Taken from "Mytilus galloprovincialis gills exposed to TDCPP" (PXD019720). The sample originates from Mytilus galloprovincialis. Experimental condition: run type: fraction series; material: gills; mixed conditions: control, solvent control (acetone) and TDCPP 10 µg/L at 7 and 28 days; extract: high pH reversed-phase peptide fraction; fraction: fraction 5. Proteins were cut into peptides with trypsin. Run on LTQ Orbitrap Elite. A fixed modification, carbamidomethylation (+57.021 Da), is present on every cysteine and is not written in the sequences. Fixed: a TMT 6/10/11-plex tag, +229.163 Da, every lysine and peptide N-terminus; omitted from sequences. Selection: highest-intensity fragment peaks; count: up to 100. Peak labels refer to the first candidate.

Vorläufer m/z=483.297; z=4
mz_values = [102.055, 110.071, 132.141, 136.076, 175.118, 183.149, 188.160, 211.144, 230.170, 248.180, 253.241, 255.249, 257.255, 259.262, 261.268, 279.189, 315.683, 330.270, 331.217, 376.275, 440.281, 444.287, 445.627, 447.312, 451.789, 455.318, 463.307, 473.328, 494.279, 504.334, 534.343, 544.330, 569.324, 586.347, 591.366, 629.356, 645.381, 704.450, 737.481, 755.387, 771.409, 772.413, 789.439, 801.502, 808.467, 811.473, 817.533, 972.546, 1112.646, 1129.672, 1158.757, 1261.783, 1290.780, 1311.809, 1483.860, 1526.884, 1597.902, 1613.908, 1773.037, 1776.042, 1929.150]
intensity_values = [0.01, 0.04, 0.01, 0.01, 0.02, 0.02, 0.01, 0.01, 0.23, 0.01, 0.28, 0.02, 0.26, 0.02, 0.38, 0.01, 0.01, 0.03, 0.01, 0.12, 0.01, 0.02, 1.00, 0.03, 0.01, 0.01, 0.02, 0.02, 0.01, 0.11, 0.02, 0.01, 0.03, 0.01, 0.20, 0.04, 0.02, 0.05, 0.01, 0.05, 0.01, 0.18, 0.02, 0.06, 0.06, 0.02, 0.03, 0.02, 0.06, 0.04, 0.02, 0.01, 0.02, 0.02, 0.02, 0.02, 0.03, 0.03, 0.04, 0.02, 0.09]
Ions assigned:
y1 +K	376.275
y2 +A	447.312
y3 +G	504.334
y4 +S	591.366
y5 +L	704.450
y6 +P	801.502
y7 +K	1158.757
b3 +RAE	586.347
b5 +AD	772.413
b6 +K	1129.672
b10	1483.860
y11-H2O	1526.884
b2-NH3	440.281
b3-NH3	569.324
b5-NH3	755.387
b6-NH3	1112.646
int. ADK	544.330
Imm-E	102.055
intact tag	230.170
Candidate: RAEADKPLSGAK
Assignment confidence: near certain
Mods: only the fixed ones | Formula: C76[13C]12H151N20[15N]3O24 | Cleavages seen: 8 of 11 | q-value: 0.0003 | Protein: Adenosylhomocysteinase (MGAL_10B038663, A0A8B6G4Q1) | Residues: 342-353 | Protein's organism: Mytilus galloprovincialis | Order not fixed by the main ion series: R1-E3, A4-D5